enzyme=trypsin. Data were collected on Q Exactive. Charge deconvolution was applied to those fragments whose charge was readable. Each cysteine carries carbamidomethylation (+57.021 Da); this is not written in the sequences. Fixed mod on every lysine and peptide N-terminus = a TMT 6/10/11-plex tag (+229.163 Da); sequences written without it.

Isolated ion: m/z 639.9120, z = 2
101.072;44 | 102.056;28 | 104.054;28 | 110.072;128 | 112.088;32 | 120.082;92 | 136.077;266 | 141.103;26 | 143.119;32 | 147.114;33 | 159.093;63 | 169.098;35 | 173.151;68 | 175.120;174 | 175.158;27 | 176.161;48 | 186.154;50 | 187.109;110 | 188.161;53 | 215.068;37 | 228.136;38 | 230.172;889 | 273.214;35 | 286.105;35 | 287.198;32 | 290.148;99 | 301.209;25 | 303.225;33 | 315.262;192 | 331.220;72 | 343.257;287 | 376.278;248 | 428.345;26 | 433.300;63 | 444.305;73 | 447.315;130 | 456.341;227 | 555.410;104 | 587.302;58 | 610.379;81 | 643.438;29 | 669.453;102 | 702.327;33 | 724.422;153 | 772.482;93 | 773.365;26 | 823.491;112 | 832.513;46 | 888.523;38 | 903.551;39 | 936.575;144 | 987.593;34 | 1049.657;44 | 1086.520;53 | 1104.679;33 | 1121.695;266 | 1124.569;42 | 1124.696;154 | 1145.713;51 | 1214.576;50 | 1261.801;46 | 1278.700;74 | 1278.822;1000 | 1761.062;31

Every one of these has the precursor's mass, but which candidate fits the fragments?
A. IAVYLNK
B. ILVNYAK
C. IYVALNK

B

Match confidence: near certain
Annotated peaks: 136.08 = Y immonium, 230.17 = cleaved tag, 315.26 = a1, 343.26 = b1, 376.28 = y1, 428.35 = a2, 447.32 = y2, 456.34 = b2, 555.41 = b3, 610.38 = y3, 669.45 = b4, 724.42 = y4, 823.49 = y5, 832.51 = b5, 903.55 = b6, 936.58 = y6, 1278.82 = prec